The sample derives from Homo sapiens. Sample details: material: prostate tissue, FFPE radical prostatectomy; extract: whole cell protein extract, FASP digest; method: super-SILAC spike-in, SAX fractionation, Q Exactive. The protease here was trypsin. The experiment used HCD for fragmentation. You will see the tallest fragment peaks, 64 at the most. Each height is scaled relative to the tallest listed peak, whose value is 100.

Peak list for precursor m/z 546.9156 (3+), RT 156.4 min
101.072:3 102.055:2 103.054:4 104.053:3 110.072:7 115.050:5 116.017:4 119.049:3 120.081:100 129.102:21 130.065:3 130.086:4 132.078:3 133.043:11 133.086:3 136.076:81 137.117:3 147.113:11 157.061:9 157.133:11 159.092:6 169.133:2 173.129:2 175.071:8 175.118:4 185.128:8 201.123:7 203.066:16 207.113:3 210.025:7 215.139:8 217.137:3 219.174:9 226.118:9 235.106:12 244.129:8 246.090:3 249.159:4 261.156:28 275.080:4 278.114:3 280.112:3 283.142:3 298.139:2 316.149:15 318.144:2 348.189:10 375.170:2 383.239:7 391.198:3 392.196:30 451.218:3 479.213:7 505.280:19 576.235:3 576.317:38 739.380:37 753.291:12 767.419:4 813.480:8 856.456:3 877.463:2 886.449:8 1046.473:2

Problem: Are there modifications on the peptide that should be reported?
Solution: Yes, the following: carbamidomethylation on C6.

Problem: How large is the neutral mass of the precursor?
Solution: The m/z less the proton mass (1.00728), all multiplied by 3, is 1637.725 Da.

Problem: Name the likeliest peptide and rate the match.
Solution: SDLYNC[Carbamidomethyl]FYAIMNK
Match confidence: 99%
Alternative assignments: nothing close

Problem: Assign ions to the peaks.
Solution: [(147.113, "y1 +K"), (261.156, "y2 +N"), (392.196, "y3 +M"), (505.280, "y4 +I"), (576.317, "y5 +A"), (739.380, "y6 +Y"), (886.449, "y7 +F"), (1046.473, "y8 +C[Carbamidomethyl]"), (203.066, "b2 +SD"), (316.149, "b3 +L"), (479.213, "b4 +Y"), (753.291, "b6 +NC[Carbamidomethyl]"), (129.102, "y1-H2O"), (130.086, "y1-NH3"), (244.129, "y2-NH3"), (375.170, "y3-NH3"), (298.139, "b3-H2O"), (576.235, "b5-NH3"), (175.071, "a2"), (451.218, "a4"), (157.133, "int(AI-CO)"), (185.128, "int(AI)"), (207.113, "int(YA-CO)"), (235.106, "int(YA)"), (246.090, "int(MN)"), (275.080, "int(NC[Carbamidomethyl])"), (278.114, "int(YN)"), (348.189, "int(YAI)"), (391.198, "int(LYN)"), (104.053, "Imm-M"), (120.081, "Imm-F"), (133.043, "Imm-C(cam)"), (136.076, "Imm-Y")]

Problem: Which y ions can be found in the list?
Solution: y1, y2, y3, y4, y5, y6, y7 and y8.

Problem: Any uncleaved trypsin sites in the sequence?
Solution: Zero.